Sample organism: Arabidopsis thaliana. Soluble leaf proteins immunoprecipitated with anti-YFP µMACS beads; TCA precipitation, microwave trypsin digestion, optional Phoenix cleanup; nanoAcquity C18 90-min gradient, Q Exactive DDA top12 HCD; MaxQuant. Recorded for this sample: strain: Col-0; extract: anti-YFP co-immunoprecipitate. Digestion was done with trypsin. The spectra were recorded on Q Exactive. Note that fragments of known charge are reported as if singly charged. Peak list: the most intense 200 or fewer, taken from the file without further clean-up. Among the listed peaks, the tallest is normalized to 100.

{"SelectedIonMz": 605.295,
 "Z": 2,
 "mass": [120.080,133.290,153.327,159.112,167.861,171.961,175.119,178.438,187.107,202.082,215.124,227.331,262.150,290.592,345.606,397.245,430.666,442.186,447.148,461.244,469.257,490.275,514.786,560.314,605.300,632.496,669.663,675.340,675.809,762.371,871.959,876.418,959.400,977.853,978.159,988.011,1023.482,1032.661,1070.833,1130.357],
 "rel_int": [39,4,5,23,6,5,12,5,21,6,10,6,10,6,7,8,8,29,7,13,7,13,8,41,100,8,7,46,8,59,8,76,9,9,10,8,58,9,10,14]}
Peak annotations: {"175.12": "y1 +R", "262.15": "y2 +S", "461.24": "y4 +QA", "560.31": "y5 +V", "675.34": "y6 +D", "762.37": "y7 +S", "876.42": "y8 +N", "1023.48": "y9 +F", "187.11": "b2 +SV", "159.11": "a2", "202.08": "int(NS)", "120.08": "immonium F"}
Rank 1: SVFNSDVQASR - firm
Modifications: none
Chemical formula: C50H80N16O19
Matched intensity: 54%
Backbone bonds with an ion: 8 of 10
Precursor neutral mass: 1208.575 Da